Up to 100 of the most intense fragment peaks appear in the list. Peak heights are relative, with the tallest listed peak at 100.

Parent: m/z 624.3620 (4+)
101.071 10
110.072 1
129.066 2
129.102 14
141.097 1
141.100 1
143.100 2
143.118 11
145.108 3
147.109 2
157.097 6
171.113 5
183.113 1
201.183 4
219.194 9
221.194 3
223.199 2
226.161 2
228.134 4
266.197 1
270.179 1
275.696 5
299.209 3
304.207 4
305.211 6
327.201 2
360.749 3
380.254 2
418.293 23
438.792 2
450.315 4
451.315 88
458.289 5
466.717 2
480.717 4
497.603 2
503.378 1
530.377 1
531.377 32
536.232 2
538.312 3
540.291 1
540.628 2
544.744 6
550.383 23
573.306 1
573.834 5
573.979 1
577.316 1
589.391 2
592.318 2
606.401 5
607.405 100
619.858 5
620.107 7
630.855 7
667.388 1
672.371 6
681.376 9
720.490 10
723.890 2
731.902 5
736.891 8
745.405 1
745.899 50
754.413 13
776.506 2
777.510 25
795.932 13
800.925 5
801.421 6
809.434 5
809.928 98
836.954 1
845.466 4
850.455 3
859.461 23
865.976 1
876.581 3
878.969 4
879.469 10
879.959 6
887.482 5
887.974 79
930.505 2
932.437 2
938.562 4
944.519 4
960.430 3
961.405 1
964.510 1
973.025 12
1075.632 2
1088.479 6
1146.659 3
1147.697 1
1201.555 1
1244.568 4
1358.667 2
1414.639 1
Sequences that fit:
  [iTRAQ8plex]-LIPFYHANTEQVGIGVK[iTRAQ8plex] (confidence 99%)
Calculated mass: 2493.4205 Da
Mass error: -0.6 ppm
Matched intensity: 82%
Protein match: Aspartate/glutamate/uridylate kinase domain-containing protein (PTTT1_LOCUS31644, A0A8J9S9K7)
Taxon: Phaeodactylum tricornutum
Measured neutral mass: 2493.419 Da
Order not shown by the fragments: P3-F4
Assigned peaks:
ion	m/z
immonium Q	101.071
immonium H	110.072
internal VG-28	129.102
internal GI-28	143.118
internal VG	157.097
internal GI	171.113
y1^2	226.161
internal QV	228.134
internal VGI	270.179
y2^2	275.696
y3^2	304.207
whole tag	305.211
internal VGIG	327.201
y4^2	360.749
b1	418.293
y6^2	438.792
y1	451.315
a2	503.378
b2	531.377
b6^2	538.312
y2	550.383
b7^2	573.834
y13^3	573.979
y3-18	589.391
y3	607.405
prec-18^4	619.858
prec-17^4	620.107
b8^2	630.855
b9-18^2	672.371
b9^2	681.376
y4	720.490
b10-18^2	736.891
b10^2	745.899
y5	777.510
b11-18^2	800.925
b11-17^2	801.421
b11^2	809.928
b12-18^2	850.455
b12^2	859.461
y6	876.581
b13-18^2	878.969
b13-17^2	879.469
b13^2	887.974
b5	938.562
b14^2	944.519
b15-17^2	964.510
b15^2	973.025
b6	1075.632
b7	1146.659

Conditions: Taxonomy: Phaeodactylum tricornutum. The sample: material: cells. Digestion enzyme: trypsin. For these measurements the instrument was LTQ Orbitrap Velos.